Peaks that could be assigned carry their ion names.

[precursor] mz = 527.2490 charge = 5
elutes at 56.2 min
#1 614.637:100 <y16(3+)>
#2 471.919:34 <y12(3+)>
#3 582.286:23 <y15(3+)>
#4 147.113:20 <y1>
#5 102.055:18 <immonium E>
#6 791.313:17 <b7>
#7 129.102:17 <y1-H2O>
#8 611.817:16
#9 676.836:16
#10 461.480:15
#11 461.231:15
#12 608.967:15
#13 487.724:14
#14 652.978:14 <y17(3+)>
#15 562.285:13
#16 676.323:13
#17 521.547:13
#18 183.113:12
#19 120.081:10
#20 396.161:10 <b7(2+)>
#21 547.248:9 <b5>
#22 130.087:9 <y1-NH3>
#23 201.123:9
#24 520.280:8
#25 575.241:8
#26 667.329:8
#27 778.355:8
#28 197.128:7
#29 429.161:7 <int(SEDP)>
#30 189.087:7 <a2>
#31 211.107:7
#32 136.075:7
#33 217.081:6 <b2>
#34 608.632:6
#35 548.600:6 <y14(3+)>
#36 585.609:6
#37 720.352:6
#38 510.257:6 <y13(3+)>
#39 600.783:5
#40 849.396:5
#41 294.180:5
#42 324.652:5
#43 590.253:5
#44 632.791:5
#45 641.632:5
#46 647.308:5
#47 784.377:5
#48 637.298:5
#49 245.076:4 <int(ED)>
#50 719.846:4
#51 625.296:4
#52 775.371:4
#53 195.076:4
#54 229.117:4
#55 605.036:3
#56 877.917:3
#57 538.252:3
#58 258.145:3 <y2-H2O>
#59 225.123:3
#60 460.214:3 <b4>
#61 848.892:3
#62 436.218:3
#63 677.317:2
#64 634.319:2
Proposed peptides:
- SERSSEDPTDDSRLPRAEAEQEK - strong, 90%
Mods: none | Monoisotopic mass: 2631.2008 Da | Mass error: +2.9 ppm | Explained intensity: 49% | Bond coverage: 10 of 22 | From protein: Optineurin (OPTN, Q96CV9) | Residues: 118-140 | Observed mass: 2631.209 Da

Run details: The specimen is from Homo sapiens. Proteolysis: trypsin. Fragmentation | HCD.